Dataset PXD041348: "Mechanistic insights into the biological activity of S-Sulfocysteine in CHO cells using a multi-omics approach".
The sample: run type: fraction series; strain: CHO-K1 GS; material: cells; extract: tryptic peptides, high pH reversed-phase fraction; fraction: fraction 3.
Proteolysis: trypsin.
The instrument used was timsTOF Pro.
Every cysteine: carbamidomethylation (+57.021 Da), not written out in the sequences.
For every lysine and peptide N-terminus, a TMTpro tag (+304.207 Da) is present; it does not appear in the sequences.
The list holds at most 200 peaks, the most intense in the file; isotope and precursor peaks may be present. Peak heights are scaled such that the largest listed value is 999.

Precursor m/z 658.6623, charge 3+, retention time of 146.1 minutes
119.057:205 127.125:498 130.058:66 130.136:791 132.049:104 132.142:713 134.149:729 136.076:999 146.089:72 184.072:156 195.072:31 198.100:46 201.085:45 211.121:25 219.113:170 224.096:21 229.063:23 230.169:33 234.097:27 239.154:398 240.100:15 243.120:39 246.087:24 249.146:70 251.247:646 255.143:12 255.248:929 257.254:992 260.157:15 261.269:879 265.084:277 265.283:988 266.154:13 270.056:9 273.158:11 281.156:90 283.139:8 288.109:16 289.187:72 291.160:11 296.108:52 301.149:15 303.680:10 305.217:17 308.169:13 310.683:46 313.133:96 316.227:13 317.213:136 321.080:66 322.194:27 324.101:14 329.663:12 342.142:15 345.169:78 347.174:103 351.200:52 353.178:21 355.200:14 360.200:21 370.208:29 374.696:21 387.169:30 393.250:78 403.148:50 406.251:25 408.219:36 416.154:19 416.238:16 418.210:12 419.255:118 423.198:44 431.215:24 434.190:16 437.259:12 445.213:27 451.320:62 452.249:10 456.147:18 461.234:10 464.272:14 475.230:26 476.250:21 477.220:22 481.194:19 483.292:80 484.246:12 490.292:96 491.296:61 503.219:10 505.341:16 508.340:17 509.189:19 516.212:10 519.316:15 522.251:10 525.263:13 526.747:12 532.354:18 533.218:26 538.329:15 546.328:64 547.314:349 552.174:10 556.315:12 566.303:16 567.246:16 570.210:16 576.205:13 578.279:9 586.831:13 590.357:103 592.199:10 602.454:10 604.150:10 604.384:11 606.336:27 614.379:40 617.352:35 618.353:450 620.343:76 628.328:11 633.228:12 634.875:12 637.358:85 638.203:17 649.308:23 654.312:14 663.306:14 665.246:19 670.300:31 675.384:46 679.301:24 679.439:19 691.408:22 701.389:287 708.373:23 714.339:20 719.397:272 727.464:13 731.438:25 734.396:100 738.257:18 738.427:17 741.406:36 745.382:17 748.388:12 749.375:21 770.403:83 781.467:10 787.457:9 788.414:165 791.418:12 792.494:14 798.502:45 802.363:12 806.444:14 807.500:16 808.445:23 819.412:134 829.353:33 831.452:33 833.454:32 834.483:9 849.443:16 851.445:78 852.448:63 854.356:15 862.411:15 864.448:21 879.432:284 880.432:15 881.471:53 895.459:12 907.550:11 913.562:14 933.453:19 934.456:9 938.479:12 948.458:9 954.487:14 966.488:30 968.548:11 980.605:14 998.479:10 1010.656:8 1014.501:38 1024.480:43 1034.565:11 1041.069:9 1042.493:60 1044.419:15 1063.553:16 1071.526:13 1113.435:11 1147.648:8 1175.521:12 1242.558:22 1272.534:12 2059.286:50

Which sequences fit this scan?
NAGATCYMNSVIQQL
Probability correct: 99%

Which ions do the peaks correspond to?
260.157 (y2), 419.255 (b1), 490.292 (b2), 547.314 (b3), 618.353 (b4), 719.397 (b5), 879.432 (b6), 1042.493 (b7), 370.208 (y3-H2O), 483.292 (y4-H2O), 701.389 (b5-H2O), 862.411 (b6-NH3), 1024.480 (b7-H2O), 519.316 (a3), 590.357 (a4), 691.408 (a5), 1014.501 (a7), 283.139 (internal NSV-H2O), 301.149 (internal NSV), 136.076 (immonium Y), 127.125 (reporter ion), 130.136 (reporter ion), 132.142 (reporter ion), 134.149 (reporter ion), 491.296 (b2 M+1), 880.432 (b6 M+1)

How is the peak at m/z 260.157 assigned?
The ion observed at m/z 260.157 is y2. It represents the last 2 residues (QL), charge 1+.

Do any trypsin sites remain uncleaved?
Zero.

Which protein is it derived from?
ubiquitinyl hydrolase 1 (Usp9x, A0A8C2MVQ0), residues 1566 to 1580 (not unique: other genes encoding it, 1).

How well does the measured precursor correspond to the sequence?
Calc. m/z 658.6630, error -1.0 ppm.